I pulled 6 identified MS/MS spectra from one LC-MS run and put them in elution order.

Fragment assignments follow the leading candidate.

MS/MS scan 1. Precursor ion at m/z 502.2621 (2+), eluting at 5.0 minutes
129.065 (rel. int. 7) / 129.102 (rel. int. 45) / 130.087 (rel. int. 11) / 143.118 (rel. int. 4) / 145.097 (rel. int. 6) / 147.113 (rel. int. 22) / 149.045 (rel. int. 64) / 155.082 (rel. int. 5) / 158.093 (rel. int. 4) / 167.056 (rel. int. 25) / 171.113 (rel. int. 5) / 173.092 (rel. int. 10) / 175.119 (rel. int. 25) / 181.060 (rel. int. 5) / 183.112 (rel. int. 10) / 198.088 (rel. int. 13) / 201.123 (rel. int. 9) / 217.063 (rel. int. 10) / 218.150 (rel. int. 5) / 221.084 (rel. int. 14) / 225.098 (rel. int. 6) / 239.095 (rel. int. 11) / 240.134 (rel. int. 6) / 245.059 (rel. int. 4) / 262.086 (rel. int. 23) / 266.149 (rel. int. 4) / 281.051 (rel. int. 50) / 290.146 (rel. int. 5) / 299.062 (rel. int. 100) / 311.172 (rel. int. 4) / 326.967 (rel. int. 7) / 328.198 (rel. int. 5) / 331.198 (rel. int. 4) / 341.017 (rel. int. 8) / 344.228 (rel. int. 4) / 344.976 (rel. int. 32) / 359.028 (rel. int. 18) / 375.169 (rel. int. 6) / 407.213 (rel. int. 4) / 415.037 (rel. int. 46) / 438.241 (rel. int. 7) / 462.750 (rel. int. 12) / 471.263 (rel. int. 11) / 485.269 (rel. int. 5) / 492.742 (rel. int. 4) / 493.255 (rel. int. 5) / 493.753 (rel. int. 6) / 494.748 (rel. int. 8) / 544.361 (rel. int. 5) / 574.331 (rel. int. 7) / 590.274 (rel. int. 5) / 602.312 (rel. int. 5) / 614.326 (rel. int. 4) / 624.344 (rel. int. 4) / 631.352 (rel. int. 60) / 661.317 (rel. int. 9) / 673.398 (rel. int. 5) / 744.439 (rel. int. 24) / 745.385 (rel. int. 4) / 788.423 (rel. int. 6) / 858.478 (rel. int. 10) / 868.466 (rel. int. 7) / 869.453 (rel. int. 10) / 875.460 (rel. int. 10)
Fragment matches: 175.119: y1; 198.088: b3-H2O; 875.460: y7; 129.065: b2; 438.241: y7^2; 788.423: y6; 493.753: precursor-NH3^2; 493.255: precursor-H2O^2; 328.198: y5-H2O^2; 544.361: y4; 673.398: y5; 158.093: y1-NH3
Rank 1: GASDEQIKR 90%
Molecular formula: C40H70N14O16; Bond coverage: 5 of 8
Probable second peptide in the scan: M[Oxidation]NIGSRPSK, charge 2, m/z 503.26; its peaks: 147.113: y1; 262.086: b2; 331.198: y3; 375.169: b3; 574.331: y5; 631.352: y6; 744.439: y7; 858.478: y8

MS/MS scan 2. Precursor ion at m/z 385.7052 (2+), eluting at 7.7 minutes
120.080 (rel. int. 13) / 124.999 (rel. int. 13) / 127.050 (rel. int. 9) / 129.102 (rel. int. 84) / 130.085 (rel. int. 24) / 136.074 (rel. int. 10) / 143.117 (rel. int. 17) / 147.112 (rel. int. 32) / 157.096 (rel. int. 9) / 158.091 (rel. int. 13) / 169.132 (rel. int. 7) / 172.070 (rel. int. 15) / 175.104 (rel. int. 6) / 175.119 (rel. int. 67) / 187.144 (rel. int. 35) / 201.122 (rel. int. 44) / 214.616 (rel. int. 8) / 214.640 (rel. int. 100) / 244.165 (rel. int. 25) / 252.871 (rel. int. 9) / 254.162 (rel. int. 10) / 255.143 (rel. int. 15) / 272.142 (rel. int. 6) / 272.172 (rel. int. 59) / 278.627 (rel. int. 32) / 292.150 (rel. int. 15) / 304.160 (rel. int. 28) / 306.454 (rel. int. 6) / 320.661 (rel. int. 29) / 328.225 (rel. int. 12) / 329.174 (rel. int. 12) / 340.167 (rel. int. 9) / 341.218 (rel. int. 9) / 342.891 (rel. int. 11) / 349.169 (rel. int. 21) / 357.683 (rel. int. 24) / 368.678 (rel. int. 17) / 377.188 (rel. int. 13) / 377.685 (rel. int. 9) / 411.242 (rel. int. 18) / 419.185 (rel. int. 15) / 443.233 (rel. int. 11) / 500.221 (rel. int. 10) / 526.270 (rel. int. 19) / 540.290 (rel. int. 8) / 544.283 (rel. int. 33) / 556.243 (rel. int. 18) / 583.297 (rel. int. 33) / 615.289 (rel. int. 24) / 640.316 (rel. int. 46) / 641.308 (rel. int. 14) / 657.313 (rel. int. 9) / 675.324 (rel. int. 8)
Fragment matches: 129.102: y1-H2O; 201.122: b2; 147.112: y1; 244.165: y2; 130.085: y1-NH3; 377.188: precursor-NH3^2; 341.218: y3; 657.313: y6
Rank 1: LSDNPPK 90%
Molecular formula: C33H55N9O12; Bond coverage: 5 of 6

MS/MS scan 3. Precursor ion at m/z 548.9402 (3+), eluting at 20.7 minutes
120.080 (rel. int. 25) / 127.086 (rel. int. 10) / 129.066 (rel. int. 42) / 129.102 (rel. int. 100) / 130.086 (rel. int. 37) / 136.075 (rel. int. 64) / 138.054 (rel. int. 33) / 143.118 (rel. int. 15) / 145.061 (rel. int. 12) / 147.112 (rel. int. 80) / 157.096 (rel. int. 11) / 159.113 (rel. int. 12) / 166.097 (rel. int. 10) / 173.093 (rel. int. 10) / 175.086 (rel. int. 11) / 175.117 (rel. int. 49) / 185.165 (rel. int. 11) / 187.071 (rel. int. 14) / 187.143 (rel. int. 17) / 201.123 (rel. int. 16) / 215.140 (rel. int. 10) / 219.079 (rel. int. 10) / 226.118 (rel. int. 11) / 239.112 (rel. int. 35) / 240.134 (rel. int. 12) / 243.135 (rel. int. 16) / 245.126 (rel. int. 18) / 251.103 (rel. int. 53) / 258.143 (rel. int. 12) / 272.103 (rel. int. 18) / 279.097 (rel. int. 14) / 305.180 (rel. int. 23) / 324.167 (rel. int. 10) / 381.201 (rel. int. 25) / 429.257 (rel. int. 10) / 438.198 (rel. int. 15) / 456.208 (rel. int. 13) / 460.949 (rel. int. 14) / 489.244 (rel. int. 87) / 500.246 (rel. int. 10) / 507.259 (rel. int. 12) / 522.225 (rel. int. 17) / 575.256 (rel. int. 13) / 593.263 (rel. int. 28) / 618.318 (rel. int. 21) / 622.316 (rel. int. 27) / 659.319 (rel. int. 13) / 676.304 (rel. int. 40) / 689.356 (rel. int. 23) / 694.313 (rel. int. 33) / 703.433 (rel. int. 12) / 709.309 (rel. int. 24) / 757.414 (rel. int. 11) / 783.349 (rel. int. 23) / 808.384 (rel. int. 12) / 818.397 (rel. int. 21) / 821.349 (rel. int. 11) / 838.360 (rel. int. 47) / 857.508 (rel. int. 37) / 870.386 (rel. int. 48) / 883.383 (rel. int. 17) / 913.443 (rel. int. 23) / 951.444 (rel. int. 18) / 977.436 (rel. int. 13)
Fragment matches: 129.102: y1-H2O; 147.112: y1; 129.066: b2; 130.086: y1-NH3; 857.508: y8; 159.113: y3^2; 429.257: y8^2
Rank 1: AGSGEGAEEPSKVEGLK 90%
Molecular formula: C68H113N19O28; Bond coverage: 4 of 16

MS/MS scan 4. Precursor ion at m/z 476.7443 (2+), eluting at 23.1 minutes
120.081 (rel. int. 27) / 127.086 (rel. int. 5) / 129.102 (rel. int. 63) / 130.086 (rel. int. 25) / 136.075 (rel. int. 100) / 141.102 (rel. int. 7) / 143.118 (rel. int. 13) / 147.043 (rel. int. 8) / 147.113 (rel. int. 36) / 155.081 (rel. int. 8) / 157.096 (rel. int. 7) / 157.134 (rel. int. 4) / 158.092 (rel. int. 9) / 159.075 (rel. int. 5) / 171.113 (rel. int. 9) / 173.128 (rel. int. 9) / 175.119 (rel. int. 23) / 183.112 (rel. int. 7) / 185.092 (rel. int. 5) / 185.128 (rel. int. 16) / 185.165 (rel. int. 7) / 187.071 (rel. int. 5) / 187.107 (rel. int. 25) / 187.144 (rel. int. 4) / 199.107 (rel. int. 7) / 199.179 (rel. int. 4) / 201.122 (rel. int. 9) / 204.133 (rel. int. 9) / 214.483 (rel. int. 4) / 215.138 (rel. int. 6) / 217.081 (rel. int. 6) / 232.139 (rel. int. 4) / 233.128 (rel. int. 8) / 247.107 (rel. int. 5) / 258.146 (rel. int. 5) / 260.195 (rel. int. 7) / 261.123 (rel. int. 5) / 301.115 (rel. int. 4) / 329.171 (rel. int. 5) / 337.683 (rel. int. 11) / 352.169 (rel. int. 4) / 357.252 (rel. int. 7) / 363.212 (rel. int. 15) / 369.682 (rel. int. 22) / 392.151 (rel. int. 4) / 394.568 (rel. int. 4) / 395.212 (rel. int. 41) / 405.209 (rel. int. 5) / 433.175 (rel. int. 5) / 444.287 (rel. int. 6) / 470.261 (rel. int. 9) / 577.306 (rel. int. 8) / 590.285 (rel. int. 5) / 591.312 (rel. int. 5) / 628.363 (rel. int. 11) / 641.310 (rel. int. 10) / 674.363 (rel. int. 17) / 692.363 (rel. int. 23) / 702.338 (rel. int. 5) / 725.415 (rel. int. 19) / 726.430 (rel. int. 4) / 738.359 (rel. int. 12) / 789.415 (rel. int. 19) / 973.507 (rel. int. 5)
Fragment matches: 136.075: imm(Y); 129.102: y1-H2O; 395.212: y7^2; 147.113: y1; 130.086: y1-NH3; 692.363: y6; 789.415: y7; 725.415: y7-CH4SO; 674.363: y6-H2O; 363.212: y7-CH4SO^2; 337.683: y6-H2O^2; 628.363: y6-CH4SO; 233.128: a2; 357.252: y3; 260.195: y2; 444.287: y4; 591.312: y5; 433.175: PTM[Oxidation]S internal; 261.123: b2
Rank 1: YPTM[Oxidation]SPLK 99%
Molecular formula: C43H69N9O13S; Bond coverage: 7 of 7; Protein: V-type proton ATPase subunit C (VHA-C, Q9SDS7)

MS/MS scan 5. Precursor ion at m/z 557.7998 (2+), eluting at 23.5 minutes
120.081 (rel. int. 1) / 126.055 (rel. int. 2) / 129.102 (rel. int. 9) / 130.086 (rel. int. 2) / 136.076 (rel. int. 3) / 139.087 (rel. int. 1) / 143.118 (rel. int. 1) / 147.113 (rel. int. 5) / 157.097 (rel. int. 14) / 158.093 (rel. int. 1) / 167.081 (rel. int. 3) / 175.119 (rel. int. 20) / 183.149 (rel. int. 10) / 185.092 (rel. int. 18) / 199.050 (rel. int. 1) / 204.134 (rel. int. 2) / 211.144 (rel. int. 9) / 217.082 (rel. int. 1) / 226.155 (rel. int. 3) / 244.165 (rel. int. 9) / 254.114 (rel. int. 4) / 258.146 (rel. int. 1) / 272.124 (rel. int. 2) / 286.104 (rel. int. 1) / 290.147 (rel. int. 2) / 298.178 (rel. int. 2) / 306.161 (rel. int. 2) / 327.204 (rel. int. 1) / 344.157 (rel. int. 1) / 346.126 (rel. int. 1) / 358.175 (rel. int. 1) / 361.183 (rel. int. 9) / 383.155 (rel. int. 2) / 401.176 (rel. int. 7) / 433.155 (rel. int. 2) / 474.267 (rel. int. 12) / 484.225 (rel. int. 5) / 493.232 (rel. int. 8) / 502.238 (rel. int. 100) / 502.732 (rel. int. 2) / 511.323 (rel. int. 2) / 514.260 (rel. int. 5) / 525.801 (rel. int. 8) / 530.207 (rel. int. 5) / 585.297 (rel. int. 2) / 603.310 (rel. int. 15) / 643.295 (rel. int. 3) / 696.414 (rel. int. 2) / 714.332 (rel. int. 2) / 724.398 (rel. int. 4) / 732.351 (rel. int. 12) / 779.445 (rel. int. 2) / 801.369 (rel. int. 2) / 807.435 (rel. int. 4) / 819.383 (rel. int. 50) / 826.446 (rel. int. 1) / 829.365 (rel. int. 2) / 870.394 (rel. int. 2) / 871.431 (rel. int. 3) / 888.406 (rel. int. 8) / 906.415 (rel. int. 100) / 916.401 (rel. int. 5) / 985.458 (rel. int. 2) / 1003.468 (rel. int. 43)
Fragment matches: 244.165: y2; 129.102: y1-H2O; 525.801: precursor-CH4SO^2; 401.176: b3; 147.113: y1; 514.260: b4; 724.398: b6; 807.435: b7-CH4SO; 871.431: b7; 226.155: y2-H2O; 130.086: y1-NH3; 306.161: b5^2; 327.204: y3-CH4SO
Rank 1: REDIPIM[Oxidation]PK 90%
Molecular formula: C48H83N13O15S; Bond coverage: 6 of 8

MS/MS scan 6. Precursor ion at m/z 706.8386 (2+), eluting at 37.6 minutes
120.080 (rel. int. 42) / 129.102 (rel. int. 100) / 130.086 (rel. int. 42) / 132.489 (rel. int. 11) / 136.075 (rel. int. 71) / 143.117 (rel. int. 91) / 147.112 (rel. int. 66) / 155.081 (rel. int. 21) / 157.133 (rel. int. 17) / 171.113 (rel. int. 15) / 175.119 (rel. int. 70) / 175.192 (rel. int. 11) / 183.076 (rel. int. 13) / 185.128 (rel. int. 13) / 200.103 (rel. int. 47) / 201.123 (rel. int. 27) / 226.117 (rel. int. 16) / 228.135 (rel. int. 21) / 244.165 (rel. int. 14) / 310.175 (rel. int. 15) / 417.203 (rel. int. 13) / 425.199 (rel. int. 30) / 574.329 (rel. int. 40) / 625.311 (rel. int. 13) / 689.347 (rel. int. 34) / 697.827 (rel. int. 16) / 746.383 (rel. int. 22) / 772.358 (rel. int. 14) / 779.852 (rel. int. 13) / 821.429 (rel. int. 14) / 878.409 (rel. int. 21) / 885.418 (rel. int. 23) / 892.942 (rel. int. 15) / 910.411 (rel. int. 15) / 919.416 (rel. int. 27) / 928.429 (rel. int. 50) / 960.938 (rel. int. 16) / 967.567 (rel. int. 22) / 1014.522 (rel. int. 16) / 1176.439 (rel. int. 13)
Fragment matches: 129.102: y1-H2O; 143.117: a2; 136.075: imm(Y); 147.112: y1; 130.086: y1-NH3; 425.199: y3; 697.827: precursor-H2O^2; 310.175: y2; 171.113: b2; 772.358: y6; 625.311: y5
Rank 1: GINDQIM[Oxidation]SIDYK 99%
Molecular formula: C60H97N15O22S; Bond coverage: 6 of 11; Protein: Nuclear transport factor 2 (NTF2) family protein with RNA binding (RRM-RBD-RNP motifs) domain-containing protein (At2g03640, F4IT98)

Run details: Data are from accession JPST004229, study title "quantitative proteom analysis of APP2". The sample material stems from Arabidopsis thaliana. The proteins were cleaved with trypsin. Acquired on Orbitrap Exploris 480 with HCD.